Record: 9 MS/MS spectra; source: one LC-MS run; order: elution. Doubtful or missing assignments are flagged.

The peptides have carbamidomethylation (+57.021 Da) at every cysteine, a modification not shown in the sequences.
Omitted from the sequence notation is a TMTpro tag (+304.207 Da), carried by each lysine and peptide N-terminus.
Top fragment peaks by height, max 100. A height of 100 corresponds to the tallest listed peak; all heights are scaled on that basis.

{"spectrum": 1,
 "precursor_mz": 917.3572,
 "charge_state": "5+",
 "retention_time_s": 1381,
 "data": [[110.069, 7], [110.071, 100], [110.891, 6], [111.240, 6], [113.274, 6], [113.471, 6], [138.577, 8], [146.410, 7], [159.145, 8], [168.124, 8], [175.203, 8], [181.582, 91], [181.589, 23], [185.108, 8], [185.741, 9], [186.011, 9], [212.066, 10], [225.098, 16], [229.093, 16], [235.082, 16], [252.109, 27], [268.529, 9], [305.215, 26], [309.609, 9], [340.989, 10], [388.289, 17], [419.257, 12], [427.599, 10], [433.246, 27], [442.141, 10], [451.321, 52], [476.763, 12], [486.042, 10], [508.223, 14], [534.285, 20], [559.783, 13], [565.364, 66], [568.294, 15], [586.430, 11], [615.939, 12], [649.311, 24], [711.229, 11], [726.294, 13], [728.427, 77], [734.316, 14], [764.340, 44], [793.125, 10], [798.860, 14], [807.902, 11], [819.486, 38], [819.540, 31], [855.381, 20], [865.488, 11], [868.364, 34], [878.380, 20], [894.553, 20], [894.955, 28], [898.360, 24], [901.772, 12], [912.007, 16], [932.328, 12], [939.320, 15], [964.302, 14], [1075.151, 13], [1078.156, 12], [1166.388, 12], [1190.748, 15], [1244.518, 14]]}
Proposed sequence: NDDDNHNDNHNNDDDNNNDNHNDDDNNS[+79.9663]SHYNK
Reliability: 0.60
Other contenders: NDDDNHNDNHNNDDDNNNDNHNDDDNNSS[+79.9663]HYNK, 0.30
Same sequence; the site is what is uncertain.
Annotated peaks for the leading candidate: Imm-H 110.071 | whole tag 305.215 | b1 419.257 | y4^2 433.246 | y1 451.321 | y5^2 476.763 | b6^2 508.223 | b2 534.285 | y2 565.364 | y7-H3PO4^2 568.294 | b3 649.311 | y3 728.427 | b4 764.340 | y4 865.488 | b5 878.380 | b8 1244.518

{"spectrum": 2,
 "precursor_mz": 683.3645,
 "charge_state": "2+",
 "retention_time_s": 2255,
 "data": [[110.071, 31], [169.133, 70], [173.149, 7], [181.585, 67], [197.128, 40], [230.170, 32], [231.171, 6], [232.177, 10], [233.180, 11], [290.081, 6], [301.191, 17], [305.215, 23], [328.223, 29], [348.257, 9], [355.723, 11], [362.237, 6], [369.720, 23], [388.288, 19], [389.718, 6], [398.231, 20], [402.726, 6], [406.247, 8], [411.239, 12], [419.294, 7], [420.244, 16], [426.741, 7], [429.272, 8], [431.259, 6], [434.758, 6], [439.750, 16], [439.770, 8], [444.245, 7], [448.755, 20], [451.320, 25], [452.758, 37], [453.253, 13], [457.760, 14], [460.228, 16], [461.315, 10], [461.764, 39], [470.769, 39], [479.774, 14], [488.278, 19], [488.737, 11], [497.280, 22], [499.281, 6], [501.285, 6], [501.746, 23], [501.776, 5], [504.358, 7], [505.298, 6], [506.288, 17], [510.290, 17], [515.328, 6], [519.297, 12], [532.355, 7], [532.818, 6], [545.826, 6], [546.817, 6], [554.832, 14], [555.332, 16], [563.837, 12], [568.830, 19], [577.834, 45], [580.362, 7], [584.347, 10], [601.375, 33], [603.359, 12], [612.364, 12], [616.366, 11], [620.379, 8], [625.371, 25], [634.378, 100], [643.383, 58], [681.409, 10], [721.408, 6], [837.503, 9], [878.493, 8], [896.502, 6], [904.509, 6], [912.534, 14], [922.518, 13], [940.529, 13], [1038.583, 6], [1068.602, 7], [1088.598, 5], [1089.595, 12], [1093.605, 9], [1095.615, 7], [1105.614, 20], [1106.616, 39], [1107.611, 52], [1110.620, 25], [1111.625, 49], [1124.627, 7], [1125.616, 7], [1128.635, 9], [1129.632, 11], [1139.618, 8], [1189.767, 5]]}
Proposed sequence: RAS[+79.9663]HTTPVL
Reliability: 0.98
Error: +0.5 ppm
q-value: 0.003
Annotated peaks: Imm-H 110.071 | y2 231.171 | whole tag 305.215 | y3 328.223 | b4-H3PO4^2 369.720 | b5-H3PO4^2 420.244 | y4 429.272 | b5-H2O^2 460.228 | b1 461.315 | b6-H3PO4^2 470.769 | a2 504.358 | b2-NH3 515.328 | b7-H3PO4^2 519.297 | b2 532.355 | b8-H3PO4^2 568.830 | b3-H3PO4 601.375 | precursor-H3PO4^2 634.378 | b6-H3PO4 940.529

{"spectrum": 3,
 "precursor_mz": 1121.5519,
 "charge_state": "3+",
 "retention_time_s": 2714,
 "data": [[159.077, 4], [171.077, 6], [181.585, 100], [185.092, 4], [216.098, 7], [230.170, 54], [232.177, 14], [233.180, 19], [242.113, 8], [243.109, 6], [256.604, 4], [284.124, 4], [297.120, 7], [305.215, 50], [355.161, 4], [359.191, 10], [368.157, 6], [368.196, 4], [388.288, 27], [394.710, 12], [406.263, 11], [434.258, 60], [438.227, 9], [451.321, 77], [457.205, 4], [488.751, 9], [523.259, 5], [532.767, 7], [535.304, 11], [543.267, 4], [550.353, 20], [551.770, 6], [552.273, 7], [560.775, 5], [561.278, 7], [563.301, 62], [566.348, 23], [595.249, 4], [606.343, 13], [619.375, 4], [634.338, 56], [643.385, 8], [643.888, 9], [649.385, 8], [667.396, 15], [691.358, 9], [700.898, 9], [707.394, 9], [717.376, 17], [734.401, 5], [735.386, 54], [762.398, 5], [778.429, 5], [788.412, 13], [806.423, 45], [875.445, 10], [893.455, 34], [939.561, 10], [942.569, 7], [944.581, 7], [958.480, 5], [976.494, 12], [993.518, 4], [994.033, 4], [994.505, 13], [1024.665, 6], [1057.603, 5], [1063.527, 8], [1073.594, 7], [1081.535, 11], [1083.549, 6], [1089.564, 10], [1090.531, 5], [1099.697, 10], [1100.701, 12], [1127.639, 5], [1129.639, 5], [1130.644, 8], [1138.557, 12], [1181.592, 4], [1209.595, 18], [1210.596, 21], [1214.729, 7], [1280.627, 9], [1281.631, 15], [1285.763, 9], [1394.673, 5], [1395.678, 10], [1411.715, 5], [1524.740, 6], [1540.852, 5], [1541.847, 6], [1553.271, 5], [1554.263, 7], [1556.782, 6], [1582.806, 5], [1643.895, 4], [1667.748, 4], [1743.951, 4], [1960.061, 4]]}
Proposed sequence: EEATASTSGAANQTTGT[+79.9663]DADKTDK
Reliability: 0.45
Other contenders: EEATASTSGAANQT[+79.9663]TGTDADKTDK, 0.25; EEATASTSGAANQTT[+79.9663]GTDADKTDK, 0.25
Same sequence; the site is what is uncertain.
Annotated peaks for the leading candidate: int. AS 159.077 | int. SGA 216.098 | int. NQ 243.109 | whole tag 305.215 | a1 406.263 | b1 434.258 | y1 451.321 | a2 535.304 | y4^2 550.353 | b2 563.301 | y2 566.348 | a3 606.343 | int. ADK 619.375 | b3 634.338 | y6^2 643.385 | y6^2+i 643.888 | y3-H2O 649.385 | y3 667.396 | y7^2 700.898 | a4 707.394 | b4-H2O 717.376 | int. DADK 734.401 | b4 735.386 | a5 778.429 | b5-H2O 788.412 | b5 806.423 | b6-H2O 875.445 | b6 893.455 | b7-H2O 976.494 | b7 994.505 | b8-H2O 1063.527 | b8 1081.535 | y4 1099.697 | y4+i 1100.701 | b9 1138.557 | a10 1181.592 | b10 1209.595 | b10+i 1210.596 | y5 1214.729 | b11 1280.627 | y6 1285.763 | b12 1394.673 | y9-H3PO4 1540.852 | y9-H3PO4+i 1541.847

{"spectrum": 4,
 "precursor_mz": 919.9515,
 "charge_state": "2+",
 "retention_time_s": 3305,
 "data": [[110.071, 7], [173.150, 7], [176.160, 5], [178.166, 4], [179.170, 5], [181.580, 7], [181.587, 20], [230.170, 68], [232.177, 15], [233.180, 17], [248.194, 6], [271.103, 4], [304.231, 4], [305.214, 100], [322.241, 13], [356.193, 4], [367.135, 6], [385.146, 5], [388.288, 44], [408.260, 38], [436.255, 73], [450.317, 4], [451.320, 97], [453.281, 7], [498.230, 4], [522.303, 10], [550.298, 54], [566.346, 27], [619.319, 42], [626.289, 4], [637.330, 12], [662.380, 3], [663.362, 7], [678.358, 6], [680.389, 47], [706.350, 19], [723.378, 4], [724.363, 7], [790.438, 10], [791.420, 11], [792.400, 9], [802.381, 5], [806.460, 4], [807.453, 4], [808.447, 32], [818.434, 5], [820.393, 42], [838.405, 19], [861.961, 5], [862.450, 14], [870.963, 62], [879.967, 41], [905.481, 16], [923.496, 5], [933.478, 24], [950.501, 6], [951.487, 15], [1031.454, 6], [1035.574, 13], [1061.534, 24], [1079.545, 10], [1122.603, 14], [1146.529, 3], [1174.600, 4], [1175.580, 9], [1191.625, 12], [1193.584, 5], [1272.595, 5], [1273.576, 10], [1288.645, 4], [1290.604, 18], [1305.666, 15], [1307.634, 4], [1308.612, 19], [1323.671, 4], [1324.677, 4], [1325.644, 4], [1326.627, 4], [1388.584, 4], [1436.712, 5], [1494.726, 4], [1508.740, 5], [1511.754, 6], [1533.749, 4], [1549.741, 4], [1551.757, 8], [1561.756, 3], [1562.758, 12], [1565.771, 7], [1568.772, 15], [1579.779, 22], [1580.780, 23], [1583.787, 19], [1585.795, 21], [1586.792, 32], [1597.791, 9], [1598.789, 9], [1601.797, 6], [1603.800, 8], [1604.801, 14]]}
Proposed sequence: MNSS[+79.9663]NLQNDK
Reliability: 0.65
Other contenders: MNS[+79.9663]SNLQNDK, 0.35
Same sequence; the site is what is uncertain.
Annotated peaks for the leading candidate: whole tag 305.214 | int. NLQ 356.193 | a1 408.260 | b1 436.255 | y1 451.320 | a2 522.303 | b2 550.298 | y2 566.346 | b3-H2O 619.319 | b3 637.330 | y3-H2O 662.380 | y3-NH3 663.362 | y3 680.389 | b4-H3PO4 706.350 | y4-H2O 790.438 | y4-NH3 791.420 | y4 808.447 | b5-H3PO4 820.393 | precursor-H3PO4^2 870.963 | b6-H3PO4 933.478 | b6 1031.454 | y6 1035.574 | b7-H3PO4 1061.534 | b8-H3PO4 1175.580 | y8-H3PO4 1191.625 | b9-H3PO4 1290.604 | y9-H3PO4 1305.666 | b9 1388.584

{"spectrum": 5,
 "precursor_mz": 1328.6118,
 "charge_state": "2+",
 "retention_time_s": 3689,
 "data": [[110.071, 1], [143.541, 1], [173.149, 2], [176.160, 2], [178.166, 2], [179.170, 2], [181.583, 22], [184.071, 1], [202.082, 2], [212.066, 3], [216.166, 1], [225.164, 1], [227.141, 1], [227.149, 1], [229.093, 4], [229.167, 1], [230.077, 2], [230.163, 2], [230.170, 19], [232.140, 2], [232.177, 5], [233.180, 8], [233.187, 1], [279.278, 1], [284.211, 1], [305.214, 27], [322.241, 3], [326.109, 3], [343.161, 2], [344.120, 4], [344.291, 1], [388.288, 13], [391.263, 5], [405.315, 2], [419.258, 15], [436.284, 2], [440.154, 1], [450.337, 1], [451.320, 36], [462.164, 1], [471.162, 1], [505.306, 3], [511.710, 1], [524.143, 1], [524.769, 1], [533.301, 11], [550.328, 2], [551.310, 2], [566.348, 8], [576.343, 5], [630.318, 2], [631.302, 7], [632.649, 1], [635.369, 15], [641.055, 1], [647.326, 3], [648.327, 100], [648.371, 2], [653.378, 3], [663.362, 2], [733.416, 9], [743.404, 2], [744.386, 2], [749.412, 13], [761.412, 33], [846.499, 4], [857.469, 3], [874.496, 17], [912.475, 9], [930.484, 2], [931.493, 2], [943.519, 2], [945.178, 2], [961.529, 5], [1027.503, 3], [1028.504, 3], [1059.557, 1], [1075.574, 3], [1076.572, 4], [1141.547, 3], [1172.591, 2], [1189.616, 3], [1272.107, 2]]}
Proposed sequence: NNDIISNNNNNDYNS[+79.9663]DK
Reliability: 0.99
Error: +1.2 ppm
Annotated peaks: int. SN-H2O 184.071 | int. SN 202.082 | int. NN 229.093 | int. ND 230.077 | whole tag 305.214 | int. NDI 343.161 | int. NND 344.120 | a1 391.263 | b1 419.258 | y1 451.320 | a2 505.306 | b2 533.301 | y2 566.348 | b3-H2O 630.318 | b3-NH3 631.302 | y3-H3PO4 635.369 | b3 648.327 | a4 733.416 | b4-H2O 743.404 | b4-NH3 744.386 | y4-H3PO4 749.412 | b4 761.412 | a5 846.499 | b5-NH3 857.469 | b5 874.496 | y5-H3PO4 912.475 | b6-H2O 943.519 | b6 961.529 | y6-H3PO4 1027.503 | y6-H3PO4+i 1028.504 | b7 1075.574 | b7+i 1076.572 | y7-H3PO4 1141.547 | b8-NH3 1172.591 | b8 1189.616

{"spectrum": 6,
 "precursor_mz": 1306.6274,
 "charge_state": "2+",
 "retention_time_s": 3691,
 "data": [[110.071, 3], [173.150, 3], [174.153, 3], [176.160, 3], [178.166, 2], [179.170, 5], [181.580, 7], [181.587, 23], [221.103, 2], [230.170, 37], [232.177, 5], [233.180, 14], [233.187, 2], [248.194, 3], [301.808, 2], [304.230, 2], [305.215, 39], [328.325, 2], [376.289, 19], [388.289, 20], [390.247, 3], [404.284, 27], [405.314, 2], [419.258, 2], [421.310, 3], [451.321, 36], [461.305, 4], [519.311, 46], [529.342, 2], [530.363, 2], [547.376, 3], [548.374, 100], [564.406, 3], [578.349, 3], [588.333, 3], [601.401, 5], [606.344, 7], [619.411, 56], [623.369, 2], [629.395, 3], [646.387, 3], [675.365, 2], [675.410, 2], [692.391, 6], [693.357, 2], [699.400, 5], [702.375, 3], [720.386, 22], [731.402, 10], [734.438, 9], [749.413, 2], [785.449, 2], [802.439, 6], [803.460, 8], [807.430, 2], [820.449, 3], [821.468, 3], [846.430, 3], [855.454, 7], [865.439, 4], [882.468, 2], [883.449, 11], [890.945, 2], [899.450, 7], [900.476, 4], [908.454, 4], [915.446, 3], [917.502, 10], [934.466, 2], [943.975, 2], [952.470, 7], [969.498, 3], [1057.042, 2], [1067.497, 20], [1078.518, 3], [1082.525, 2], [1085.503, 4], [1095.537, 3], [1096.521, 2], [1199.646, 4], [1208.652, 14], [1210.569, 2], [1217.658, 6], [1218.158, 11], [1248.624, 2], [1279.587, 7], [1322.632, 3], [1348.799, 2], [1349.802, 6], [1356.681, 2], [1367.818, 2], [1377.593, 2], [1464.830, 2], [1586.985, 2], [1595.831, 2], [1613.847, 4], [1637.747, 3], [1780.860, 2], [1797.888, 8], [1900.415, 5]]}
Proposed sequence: VDSNYS[+79.9663]DKNS[+79.9663]DAPK
Reliability: 0.99
Error: +0.5 ppm
Annotated peaks: whole tag 305.215 | a1 376.289 | b1 404.284 | y1 451.321 | b2 519.311 | y2-H2O 530.363 | y2 548.374 | a3 578.349 | b3-H2O 588.333 | y3-H2O 601.401 | b3 606.344 | y3 619.411 | y7-H3PO4^2 675.410 | a4 692.391 | b4-H2O 702.375 | b4 720.386 | y4 734.438 | y5-H3PO4 803.460 | b9-H3PO4^2 807.430 | a5 855.454 | b5-H2O 865.439 | b5 883.449 | y6-H3PO4 917.502 | b6-H3PO4 952.470 | b7-H3PO4 1067.497 | y7-H3PO4 1349.802 | y8-H3PO4 1464.830 | b9-H3PO4 1613.847

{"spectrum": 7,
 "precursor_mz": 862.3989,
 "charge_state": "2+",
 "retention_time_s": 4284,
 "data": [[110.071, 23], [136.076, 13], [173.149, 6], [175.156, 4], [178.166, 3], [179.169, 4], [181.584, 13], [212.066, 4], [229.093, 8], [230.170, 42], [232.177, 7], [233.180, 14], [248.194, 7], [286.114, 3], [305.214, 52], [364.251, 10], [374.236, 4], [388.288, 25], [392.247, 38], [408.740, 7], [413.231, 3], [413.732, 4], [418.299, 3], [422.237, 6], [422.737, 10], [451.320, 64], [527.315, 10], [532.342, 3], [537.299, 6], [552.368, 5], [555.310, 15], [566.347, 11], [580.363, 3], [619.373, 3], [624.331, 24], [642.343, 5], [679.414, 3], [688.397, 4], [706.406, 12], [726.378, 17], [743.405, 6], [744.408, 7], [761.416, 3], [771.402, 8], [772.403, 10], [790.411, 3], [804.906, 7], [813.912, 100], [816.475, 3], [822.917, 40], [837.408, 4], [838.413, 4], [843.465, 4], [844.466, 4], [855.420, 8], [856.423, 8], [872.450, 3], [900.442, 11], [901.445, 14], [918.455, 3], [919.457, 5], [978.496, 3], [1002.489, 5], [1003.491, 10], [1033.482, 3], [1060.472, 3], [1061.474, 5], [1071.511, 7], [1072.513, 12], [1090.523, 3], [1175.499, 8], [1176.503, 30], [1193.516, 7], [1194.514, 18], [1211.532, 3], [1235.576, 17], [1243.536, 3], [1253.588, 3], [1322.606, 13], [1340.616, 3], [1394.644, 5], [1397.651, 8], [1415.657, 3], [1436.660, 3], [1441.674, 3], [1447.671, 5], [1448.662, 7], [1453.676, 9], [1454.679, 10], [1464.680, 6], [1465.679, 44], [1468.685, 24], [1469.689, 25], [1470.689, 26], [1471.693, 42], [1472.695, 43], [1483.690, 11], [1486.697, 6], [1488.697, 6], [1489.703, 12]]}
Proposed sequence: SYS[+79.9663]FECDK
Reliability: 0.99
Error: +0.6 ppm
Annotated peaks: Imm-Y 136.076 | whole tag 305.214 | a1 364.251 | b1 392.247 | y1 451.320 | a2 527.315 | b2-H2O 537.299 | b2 555.310 | y2 566.347 | b3-H3PO4 624.331 | y3 726.378 | b4-H3PO4 771.402 | y4-H2O 837.408 | y4-H2O+i 838.413 | y4 855.420 | b5-H3PO4 900.442 | y5 1002.489 | b6-H3PO4 1060.472 | y6-H3PO4 1071.511 | b7-H3PO4 1175.499

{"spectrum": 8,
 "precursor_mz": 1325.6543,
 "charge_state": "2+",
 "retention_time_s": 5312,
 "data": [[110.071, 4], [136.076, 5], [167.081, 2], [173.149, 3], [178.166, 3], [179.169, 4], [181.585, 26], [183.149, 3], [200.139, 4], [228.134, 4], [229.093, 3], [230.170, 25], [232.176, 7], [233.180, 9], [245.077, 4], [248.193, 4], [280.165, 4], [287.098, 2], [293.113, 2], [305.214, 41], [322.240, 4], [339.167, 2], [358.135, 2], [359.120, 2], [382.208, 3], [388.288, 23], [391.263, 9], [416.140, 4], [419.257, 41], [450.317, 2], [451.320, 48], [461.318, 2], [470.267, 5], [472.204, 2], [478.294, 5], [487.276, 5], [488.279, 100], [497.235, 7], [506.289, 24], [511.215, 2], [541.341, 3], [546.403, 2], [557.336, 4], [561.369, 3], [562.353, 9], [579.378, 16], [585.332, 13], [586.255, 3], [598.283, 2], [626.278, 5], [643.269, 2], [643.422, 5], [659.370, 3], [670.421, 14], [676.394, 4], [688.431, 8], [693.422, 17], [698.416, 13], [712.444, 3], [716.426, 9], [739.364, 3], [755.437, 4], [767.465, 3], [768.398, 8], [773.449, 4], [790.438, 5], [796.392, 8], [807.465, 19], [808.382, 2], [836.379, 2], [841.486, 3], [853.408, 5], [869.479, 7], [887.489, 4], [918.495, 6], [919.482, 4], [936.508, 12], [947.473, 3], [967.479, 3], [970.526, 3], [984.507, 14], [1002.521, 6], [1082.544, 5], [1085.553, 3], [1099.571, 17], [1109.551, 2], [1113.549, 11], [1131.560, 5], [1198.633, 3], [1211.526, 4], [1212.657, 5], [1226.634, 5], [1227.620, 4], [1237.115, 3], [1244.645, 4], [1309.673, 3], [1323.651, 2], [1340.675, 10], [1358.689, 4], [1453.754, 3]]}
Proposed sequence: NS[+79.9663]PIGNDEINIYENNQK
Reliability: 0.99
Error: +0.3 ppm
Annotated peaks: Imm-Y 136.076 | int. IN-CO 200.139 | int. IN 228.134 | int. NN 229.093 | int. DE 245.077 | int. GND 287.098 | int. YE 293.113 | whole tag 305.214 | int. ENN 358.135 | int. NDE 359.120 | int. PIGN 382.208 | a1 391.263 | int. GNDE 416.140 | b1 419.257 | y1 451.320 | int. NDEI 472.204 | b2-H3PO4 488.279 | int. PIGND 497.235 | y2-H2O 561.369 | y2-NH3 562.353 | y2 579.378 | b3-H3PO4 585.332 | b2 586.255 | int. PIGNDE 626.278 | y3-NH3 676.394 | y3 693.422 | b4-H3PO4 698.416 | b5-H3PO4 755.437 | a4 768.398 | y4-NH3 790.438 | b4 796.392 | y4 807.465 | b5 853.408 | b6-H3PO4 869.479 | y5-H2O 918.495 | y5-NH3 919.482 | y5 936.508 | y14^2 984.507 | y6-NH3 1082.544 | y6 1099.571 | b8-H3PO4 1113.549 | b8 1211.526 | y7 1212.657 | b9-H3PO4 1226.634 | y8-NH3 1309.673 | b10-H3PO4 1340.675 | b11-H3PO4 1453.754

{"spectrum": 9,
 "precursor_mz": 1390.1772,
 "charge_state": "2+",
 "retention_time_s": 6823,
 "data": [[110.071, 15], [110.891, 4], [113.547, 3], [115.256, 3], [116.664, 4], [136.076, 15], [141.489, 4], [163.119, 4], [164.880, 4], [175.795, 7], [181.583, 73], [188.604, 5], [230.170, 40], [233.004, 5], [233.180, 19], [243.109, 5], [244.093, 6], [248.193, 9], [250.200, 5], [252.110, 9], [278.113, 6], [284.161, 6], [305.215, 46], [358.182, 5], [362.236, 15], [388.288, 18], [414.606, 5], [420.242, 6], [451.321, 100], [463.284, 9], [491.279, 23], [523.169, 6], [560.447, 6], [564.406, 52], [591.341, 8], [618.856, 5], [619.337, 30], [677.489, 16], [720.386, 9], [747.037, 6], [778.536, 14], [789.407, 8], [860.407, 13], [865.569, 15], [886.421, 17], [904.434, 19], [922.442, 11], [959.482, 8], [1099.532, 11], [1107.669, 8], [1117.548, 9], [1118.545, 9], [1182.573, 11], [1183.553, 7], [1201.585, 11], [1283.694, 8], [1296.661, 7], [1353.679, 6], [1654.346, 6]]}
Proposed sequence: GEQTS[+79.9663]DVNT[+79.9663]LYNQSTILK
Reliability: 0.50
Other contenders: GEQTS[+79.9663]DVNTLY[+79.9663]NQSTILK, 0.35; GEQTSDVNT[+79.9663]LY[+79.9663]NQSTILK, 0.15
Same sequence; the site is what is uncertain.
Annotated peaks for the leading candidate: Imm-Y 136.076 | int. NQ 243.109 | int. YN 278.113 | whole tag 305.215 | b1 362.236 | y1 451.321 | a2 463.284 | b2 491.279 | y2 564.406 | a3 591.341 | b3 619.337 | y3 677.489 | b4 720.386 | y4 778.536 | b5-H3PO4 789.407 | y5 865.569 | b6-H3PO4 904.434 | y7 1107.669 | b8-H3PO4 1117.548 | b8-H3PO4+i 1118.545

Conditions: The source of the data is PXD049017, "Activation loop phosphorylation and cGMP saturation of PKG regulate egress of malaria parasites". The analysed material came from Plasmodium falciparum 3D7. Conditions of this sample: strain: 3D7; material: schizonts; treatment: compound 2 for 2 h then washout for 15 min; extract: phosphopeptides (SMOAC TiO2 and Fe-NTA), high pH reversed-phase fraction; tmt mix: PKG-GFP control, pkg T695A and pkg T695E lines (rapamycin treated), 3 biological x 2 technical replicates; fraction: 4. For digestion, trypsin was used. Instrument and fragmentation method: Orbitrap Eclipse, HCD.